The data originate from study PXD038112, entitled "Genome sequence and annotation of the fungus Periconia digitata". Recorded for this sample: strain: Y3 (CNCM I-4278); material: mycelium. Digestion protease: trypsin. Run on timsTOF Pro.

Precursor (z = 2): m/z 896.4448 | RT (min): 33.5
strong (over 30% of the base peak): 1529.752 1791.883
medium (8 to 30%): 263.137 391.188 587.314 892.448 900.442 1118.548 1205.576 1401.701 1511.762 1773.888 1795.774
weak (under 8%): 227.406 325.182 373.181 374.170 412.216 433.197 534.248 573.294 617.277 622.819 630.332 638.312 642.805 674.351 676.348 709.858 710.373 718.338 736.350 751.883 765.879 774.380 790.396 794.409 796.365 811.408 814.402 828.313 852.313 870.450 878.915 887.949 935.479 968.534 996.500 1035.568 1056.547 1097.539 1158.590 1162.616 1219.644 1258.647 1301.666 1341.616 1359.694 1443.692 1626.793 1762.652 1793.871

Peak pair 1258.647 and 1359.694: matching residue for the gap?
Here the gap is 101.047, a match for threonine (T) with its residue mass of 101.048.

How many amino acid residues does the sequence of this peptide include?
16 residues.

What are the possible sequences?
GIDFTTTRPESPVQPF
Match confidence: high, 99%

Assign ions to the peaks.
263.137  y2
587.314  y5
674.351  y6
900.442  y8
1056.547  y9
1258.647  y11
1359.694  y12
811.408  y14 2+
534.248  b5
736.350  b7
892.448  b8
1118.548  b10
1205.576  b11
1401.701  b13
1529.752  b14
1626.793  b15
374.170  y3-NH3
718.338  b7-H2O
642.805  b12-H2O 2+
1511.762  b14-H2O
887.949  parent-NH3 2+
1791.883  parent
412.216  int. SPVQ
638.312  int. PESPVQ

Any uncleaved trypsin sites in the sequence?
Zero.

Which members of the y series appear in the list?
y2, y5, y6, y8, y9, y11, y12 and y14.